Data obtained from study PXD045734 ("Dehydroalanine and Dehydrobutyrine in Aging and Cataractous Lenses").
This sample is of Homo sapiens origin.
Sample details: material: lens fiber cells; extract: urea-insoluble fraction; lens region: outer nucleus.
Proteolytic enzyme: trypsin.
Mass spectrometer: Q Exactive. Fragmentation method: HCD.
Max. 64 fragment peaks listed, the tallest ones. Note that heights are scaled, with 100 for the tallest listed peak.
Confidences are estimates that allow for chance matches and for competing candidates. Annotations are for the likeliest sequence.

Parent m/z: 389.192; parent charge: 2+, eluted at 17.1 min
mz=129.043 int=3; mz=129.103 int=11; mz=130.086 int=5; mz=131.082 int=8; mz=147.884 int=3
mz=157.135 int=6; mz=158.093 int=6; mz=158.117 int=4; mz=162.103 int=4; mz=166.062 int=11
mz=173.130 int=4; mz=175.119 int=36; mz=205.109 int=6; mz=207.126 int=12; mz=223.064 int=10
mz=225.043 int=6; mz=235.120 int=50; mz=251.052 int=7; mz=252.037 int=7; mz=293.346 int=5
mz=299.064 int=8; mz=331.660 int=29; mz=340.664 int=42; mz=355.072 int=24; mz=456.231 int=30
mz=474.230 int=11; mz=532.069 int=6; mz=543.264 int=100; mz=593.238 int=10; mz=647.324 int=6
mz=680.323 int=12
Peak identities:
175.119 → y1
456.231 → y4
543.264 → y5
680.323 → y6
340.664 → y6++
235.120 → b2
158.093 → y1-NH3
331.660 → y6-H2O++
207.126 → a2
Assignment: PHSGSHR
Confidence: 0.95
Formula: C31H48N14O10
Bonds covered: 4 of 6
From protein: Gamma-crystallin D (CRYGD, P07320)
Position in protein: 83-89
Order not fixed by the main ion series: G4-H6